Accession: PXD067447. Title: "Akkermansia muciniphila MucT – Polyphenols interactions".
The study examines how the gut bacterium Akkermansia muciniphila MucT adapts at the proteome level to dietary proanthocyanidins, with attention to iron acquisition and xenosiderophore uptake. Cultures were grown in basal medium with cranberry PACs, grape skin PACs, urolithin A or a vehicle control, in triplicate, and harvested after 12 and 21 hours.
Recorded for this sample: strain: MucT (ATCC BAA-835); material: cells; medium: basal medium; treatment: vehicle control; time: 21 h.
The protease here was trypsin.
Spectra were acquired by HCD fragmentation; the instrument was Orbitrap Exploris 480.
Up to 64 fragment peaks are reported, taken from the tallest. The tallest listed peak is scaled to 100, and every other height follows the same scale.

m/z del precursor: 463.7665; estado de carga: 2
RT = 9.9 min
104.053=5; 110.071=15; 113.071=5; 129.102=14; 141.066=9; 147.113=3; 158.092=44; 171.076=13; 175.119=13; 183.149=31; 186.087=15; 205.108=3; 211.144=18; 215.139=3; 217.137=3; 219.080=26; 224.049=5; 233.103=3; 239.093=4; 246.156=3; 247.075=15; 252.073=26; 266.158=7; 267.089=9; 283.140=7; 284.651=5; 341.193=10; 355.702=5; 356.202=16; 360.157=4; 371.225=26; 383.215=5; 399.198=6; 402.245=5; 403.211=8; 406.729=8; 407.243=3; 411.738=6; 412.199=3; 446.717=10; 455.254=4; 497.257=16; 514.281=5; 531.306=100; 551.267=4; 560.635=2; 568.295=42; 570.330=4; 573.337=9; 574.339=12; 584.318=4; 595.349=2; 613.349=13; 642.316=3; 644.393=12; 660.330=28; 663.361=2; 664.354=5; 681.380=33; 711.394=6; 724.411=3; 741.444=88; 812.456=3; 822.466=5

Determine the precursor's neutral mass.
Multiplying (m/z − 1.00728) by 2 gives a neutral mass of 925.518 Da.

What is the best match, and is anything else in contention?
NAPLPMRK - 99%

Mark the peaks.
y1 at 147.11, y4 at 531.31, y4^2 at 266.16, y5 at 644.39, y6 at 741.44, y6^2 at 371.23, b2 at 186.09, b3 at 283.14, y1-H2O at 129.10, y4-NH3 at 514.28, y6-NH3 at 724.41, a2 at 158.09, parent-NH3^2 at 455.25, immonium M at 104.05
Apparently also in the isolation window: DMLANHAR [z=2] - y1 at 175.12, y2 at 246.16, b2 at 247.08, b3 at 360.16, y3 at 383.22, y4 at 497.26, y5 at 568.30, y6 at 681.38